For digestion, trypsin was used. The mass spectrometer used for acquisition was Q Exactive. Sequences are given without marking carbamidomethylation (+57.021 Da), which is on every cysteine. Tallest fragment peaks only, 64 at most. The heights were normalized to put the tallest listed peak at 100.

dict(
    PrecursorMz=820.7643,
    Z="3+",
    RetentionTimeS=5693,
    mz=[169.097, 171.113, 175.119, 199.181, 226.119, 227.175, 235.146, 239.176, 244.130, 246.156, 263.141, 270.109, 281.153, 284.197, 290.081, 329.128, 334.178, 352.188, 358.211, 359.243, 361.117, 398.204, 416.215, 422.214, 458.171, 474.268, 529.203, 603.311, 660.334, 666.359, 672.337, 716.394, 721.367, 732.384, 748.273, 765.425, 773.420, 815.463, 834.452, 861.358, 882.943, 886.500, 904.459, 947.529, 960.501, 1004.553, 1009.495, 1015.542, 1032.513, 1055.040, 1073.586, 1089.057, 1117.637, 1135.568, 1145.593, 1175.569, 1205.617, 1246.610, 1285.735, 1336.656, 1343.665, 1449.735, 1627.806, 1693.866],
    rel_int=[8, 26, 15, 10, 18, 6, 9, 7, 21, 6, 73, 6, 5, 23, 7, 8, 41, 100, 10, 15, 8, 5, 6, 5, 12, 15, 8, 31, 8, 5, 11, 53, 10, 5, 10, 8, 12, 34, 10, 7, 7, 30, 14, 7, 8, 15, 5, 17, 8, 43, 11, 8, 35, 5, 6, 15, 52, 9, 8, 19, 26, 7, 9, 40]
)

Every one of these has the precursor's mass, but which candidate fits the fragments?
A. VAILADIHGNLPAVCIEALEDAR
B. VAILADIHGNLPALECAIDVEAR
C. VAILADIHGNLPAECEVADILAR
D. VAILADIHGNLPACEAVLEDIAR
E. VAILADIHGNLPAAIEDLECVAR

D, peptide VAILADIHGNLPACEAVLEDIAR. The counts of b and y ions that match are 17 for A, 18 for B, 18 for C, 23 for D and 16 for E.

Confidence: high
Matched peaks: b2 171.113 | y1 175.119 | y2 246.156 | b3 284.197 | internal PAC 329.128 | y3 359.243 | internal ACE 361.117 | internal IHGN 422.214 | internal PACE 458.171 | y4 474.268 | y5 603.311 | y12^2 672.337 | y6 716.394 | y7 815.463 | y16^2 882.943 | y8 886.500 | b10 1004.553 | y9 1015.542 | y19^2 1032.513 | y20^2 1089.057 | b11 1117.637 | y21^2 1145.593 | y10 1175.569 | y11 1246.610 | b13 1285.735 | y12 1343.665 | y15 1627.806